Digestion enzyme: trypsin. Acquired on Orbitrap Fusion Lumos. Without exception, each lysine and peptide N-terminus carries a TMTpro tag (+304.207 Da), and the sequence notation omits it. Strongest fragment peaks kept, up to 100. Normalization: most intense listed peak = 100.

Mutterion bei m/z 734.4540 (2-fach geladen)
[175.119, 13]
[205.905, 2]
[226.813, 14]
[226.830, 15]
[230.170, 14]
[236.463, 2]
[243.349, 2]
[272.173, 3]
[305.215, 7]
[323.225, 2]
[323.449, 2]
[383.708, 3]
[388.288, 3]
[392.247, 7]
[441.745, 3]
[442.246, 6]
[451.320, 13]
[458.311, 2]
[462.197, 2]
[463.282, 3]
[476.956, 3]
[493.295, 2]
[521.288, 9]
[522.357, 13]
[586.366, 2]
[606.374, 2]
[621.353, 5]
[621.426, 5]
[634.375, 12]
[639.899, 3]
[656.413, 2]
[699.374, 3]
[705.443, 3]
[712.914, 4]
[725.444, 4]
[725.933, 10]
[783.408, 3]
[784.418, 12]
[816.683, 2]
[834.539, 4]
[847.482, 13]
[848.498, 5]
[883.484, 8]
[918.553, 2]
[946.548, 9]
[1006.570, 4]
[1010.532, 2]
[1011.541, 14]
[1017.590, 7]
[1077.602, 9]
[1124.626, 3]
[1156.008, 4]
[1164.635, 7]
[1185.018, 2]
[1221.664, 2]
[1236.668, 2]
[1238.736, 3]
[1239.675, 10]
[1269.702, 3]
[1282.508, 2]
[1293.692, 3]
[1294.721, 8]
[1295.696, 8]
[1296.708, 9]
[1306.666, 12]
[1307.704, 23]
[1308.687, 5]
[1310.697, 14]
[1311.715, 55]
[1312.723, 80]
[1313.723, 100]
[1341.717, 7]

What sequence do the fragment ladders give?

Precursor neutral mass is 1466.893 Da (m/z 734.4540, charge state 2+).

y ladder, read from the C-terminal end, beginning with water plus a proton (19.018):
y1 451.320: +432.302 = K(+304.21)
y2 522.357: +71.037 = A
y3 621.426: +99.069 = V
y5 834.539: +213.113 = possibly G + R, or N + V
Intact peptide (MH+) less the final y ion: 633.36 = an unread stretch

b ladder as read from the N-terminus, with a proton (1.007) as the base:
b1 392.247: +391.240 = S with the terminal +304.21
b2 521.288: +129.041 = E
b3 634.375: +113.087 = L/I
b5 847.482: +213.107 = possibly G + R, or N + V
b6 946.548: +99.066 = V
b7 1017.590: +71.042 = A
Last b ion to MH+ minus water: 432.30 = K(+304.21)

That gives SEL[213.107 Da]VAK; these steps do not settle the rest. L stands for leucine or isoleucine, which have the same mass.

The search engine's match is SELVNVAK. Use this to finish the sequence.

Gap 213.107 -> VN (213.111)
Total: 1466.895 Da calculated, 1466.893 Da from the precursor.

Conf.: almost certain, 99%
Annotated peaks:
y1 451.320
y2 522.357
b5 847.482
b3 634.375
b2 521.288
b6 946.548
b7 1017.590
tag ion 305.215
b1 392.247
y3 621.426
y5 834.539
precursor-H2O++ 725.444
a3 606.374
a6 918.553
a2 493.295
Another precursor seems to contribute: SAGTYVQIVAR, charge 2, m/z 734.93; its peaks: y1 175.119, y4 458.311, b2 463.282, y5 586.366, b4 621.353, b5 784.418, y7 848.498, b6 883.484, y9 1006.570, b7 1011.541, y10 1077.602, b8 1124.626